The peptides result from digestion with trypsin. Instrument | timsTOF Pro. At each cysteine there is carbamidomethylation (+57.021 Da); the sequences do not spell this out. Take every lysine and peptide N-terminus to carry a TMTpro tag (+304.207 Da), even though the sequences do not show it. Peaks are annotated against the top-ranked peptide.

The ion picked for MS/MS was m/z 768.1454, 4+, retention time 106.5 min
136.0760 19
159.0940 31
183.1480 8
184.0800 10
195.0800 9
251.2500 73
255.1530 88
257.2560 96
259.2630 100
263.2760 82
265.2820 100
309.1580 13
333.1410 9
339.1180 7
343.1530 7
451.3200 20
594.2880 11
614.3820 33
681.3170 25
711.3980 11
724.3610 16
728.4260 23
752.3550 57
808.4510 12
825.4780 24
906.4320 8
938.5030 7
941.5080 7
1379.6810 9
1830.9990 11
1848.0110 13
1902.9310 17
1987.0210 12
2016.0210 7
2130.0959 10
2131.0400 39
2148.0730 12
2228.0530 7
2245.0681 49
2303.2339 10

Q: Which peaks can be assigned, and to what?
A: y1+ at 451.3200; y2+ at 614.3820; y3+ at 728.4260; y4+ at 825.4780; y12+ at 1848.0110; b2+ at 594.2880; b3+ at 681.3170; b4+ at 752.3550; b6+ at 906.4320; b14+ at 1902.9310; b15+ at 2016.0210; b16+ at 2131.0400; b17+ at 2245.0681; y3-NH3+ at 711.3980; y4-NH3+ at 808.4510; b17-NH3+ at 2228.0530; a4+ at 724.3610; immonium Y at 136.0760; immonium W at 159.0940

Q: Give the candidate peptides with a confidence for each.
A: CESAPGCGVWQRPLIDNPNYK
Est. probability: 0.99

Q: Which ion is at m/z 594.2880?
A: Peak at m/z 594.2880, assigned b2+: the first 2 residues (CE), charge 1+.